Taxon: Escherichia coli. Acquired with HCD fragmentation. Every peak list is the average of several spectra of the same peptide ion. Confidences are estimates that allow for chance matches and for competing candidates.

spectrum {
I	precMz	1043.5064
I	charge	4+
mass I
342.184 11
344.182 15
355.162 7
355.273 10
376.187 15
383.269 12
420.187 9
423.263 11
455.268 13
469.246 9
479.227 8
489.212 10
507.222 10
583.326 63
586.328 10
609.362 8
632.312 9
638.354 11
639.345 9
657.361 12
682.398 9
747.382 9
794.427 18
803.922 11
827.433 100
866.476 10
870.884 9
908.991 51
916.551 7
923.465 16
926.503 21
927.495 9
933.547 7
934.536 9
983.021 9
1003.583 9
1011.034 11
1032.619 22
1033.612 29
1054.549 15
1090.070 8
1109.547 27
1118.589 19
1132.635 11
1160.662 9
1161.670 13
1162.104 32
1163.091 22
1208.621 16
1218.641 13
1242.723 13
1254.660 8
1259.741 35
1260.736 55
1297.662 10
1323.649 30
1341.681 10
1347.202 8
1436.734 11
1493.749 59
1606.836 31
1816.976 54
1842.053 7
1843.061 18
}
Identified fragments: y12 = 1493.749, y10 = 1323.649, y8 = 1109.547, y6 = 794.427, y7 = 923.465, y9 = 1208.621, b4 = 383.269, y5 = 657.361, y11 = 1436.734, y3 = 423.263, b13 = 1297.662, y4 = 586.328, a4 = 355.273, y12(2+) = 747.382
Top hit: LAVVSTAN[Deamidated]QDSPLM[Oxidation]GEAISGASGFPIM[Oxidation]GLDVWEHAYYLK (prob. 85%)
Molecular formula: C187H284N44O60S2 | Calculated monoisotopic mass: 4169.9966 Da | Protein: Superoxide dismutase [Mn] (sodA, P00448) | Protein's organism: Escherichia coli | Stretches of unproven order: L1-V4, S5-L13, M14-M27, Y37-K39